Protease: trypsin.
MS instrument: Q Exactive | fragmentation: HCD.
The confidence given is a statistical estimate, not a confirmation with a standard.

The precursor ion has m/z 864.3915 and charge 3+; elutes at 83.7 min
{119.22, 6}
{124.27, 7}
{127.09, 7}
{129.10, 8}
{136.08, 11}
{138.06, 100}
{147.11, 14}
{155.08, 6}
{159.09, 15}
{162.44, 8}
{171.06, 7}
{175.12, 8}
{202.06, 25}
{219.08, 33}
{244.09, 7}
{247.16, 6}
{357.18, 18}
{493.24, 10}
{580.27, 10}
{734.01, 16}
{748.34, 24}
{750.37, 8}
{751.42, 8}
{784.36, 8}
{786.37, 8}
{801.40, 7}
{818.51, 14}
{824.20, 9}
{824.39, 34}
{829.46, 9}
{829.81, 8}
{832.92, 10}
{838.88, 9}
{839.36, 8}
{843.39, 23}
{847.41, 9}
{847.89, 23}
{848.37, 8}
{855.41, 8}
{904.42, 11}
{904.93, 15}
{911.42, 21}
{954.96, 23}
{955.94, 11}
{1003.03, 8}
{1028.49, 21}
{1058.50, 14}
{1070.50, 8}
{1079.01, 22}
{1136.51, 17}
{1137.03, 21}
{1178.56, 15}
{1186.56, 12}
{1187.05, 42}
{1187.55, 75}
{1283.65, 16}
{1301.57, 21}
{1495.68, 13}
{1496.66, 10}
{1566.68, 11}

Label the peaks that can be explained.
  1187.55 y21++ 13C
  1187.05 y21++
  824.39 y8
  219.08 b2
  748.34 y13++
  954.96 y17++
  847.89 y15++
  1079.01 y19++
  1301.57 y12
  1028.49 y18++
  911.42 y9
  1136.51 y20++
  904.93 y16++ 13C
  1058.50 y10
  1495.68 y13
  1186.56 y11
  904.42 y16++
  1566.68 y14
  493.24 y5
  580.27 y6
  838.88 y15-H2O++
  175.12 y1
  839.36 y15-NH3++
  1070.50 y19-NH3++
  244.09 DQ internal
  155.08 b2-CH4SO

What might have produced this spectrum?
AM(ox)TDTFTLQAH(cam)DQFSPFSSSSGR - 85%

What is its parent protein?
Methylcrotonoyl-CoA carboxylase subunit alpha, mitochondrial (MCCC1, Q96RQ3), residues 521 to 543.

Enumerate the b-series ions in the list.
b2.

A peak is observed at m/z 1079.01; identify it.
That peak, m/z 1079.01, is y19++: the last 19 residues (TFTLQAHDQFSPFSSSSGR), charge 2+.